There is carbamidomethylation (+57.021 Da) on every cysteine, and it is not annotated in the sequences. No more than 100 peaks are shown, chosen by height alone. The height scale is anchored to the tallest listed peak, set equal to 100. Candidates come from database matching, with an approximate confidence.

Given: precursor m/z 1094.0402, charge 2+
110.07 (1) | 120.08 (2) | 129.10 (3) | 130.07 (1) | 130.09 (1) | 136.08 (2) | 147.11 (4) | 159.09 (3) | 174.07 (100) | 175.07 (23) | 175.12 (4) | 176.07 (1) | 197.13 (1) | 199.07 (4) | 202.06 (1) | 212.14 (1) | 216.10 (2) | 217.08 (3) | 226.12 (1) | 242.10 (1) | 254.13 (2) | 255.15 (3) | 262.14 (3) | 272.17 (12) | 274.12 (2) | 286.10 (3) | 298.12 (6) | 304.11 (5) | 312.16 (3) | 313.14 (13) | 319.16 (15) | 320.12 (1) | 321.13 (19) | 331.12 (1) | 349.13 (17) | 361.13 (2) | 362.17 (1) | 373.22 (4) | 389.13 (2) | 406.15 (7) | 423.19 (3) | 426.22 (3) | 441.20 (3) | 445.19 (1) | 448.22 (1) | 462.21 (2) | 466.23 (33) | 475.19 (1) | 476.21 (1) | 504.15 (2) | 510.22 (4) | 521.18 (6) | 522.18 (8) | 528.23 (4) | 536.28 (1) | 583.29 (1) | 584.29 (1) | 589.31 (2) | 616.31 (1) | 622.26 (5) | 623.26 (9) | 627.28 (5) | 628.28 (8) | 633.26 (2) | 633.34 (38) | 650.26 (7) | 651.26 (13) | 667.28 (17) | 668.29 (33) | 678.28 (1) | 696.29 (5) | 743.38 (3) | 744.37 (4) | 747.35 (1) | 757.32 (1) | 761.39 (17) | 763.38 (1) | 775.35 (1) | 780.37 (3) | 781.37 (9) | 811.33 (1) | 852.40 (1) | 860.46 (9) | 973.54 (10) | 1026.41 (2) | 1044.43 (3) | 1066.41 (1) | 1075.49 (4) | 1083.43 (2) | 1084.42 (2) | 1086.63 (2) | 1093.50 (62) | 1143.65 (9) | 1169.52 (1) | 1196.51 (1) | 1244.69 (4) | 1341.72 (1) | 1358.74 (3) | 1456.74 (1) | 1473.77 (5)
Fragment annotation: [(175.12, "y_1"), (272.17, "y_2"), (373.22, "y_3"), (536.28, "y_4"), (633.34, "y_5"), (761.39, "y_6"), (860.46, "y_7"), (973.54, "y_8"), (1086.63, "y_9"), (1143.65, "y_10"), (1244.69, "y_11"), (1358.74, "y_12"), (1473.77, "y_13"), (312.16, "b_3"), (441.20, "b_4"), (528.23, "b_5"), (1044.43, "b_9"), (255.15, "y_2-17"), (616.31, "y_5-17"), (743.38, "y_6-18"), (744.37, "y_6-17"), (1341.72, "y_12-17"), (1456.74, "y_13-17"), (423.19, "b_4-18"), (510.22, "b_5-18"), (696.29, "b_6-18"), (811.33, "b_7-18"), (1026.41, "b_9-18"), (1083.43, "b_10-18"), (1084.42, "b_10-17"), (197.13, "a_2"), (286.10, "int. SES-18"), (304.11, "int. SES"), (331.12, "int. DNT"), (362.17, "int. PYT"), (136.08, "imm. Y"), (159.09, "imm. W")]
Leading candidate: [-17.0265]-QLSESWDNTGLLVQPYTPR (0.99)
Protein: NIF3-like protein 1 (LOC118266746, A0A9R0E5K9) | Residues: 49-67 | Species: Spodoptera frugiperda

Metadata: Organisms in this study: Spodoptera frugiperda and Trichoplusia ni. Recorded for this sample: strain: Sf21; material: cells; extract: tryptic peptides, high pH reversed-phase prefractionated; method: MaxQuant Andromeda peak list, HCD FTMS. The peptides result from digestion with trypsin. Peaks come from MaxQuant's processed lists, in which most multiply charged fragments are given as 1+.